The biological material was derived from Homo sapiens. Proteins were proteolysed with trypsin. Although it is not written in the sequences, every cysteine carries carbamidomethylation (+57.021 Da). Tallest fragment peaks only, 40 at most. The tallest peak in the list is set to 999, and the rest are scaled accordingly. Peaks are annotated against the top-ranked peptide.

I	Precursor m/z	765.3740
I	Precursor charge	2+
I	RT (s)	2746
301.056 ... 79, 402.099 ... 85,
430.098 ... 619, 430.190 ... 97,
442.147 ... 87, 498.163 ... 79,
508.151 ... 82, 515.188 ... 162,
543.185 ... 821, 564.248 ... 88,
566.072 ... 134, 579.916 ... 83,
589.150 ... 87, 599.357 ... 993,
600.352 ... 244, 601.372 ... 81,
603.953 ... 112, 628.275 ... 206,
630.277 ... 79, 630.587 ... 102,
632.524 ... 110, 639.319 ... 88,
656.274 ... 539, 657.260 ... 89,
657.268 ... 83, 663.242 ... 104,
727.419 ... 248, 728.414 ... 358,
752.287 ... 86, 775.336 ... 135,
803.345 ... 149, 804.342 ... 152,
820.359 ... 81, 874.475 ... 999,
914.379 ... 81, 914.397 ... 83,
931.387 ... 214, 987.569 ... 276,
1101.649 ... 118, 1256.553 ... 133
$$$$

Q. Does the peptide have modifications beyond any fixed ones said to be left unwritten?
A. Yes. On the peptide: phosphorylation on Y2.

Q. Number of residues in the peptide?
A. Residues: 12.

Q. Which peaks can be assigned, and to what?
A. 301.06 b2, 402.10 a3, 430.10 b3, 515.19 a4, 543.19 b4, 599.36 y5, 628.28 a5, 656.27 b5, 727.42 y6, 803.35 b6, 804.34 b6 M+1, 874.48 y7, 914.38 b7-NH3, 931.39 b7, 987.57 y8, 1256.55 b10

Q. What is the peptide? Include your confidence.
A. GY[Phospho]ELLFQPEVVR
ID confidence: 99%

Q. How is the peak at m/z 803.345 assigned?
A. Peak m/z 803.345 -> b6: the first 6 residues (GYELLF), charge 1+.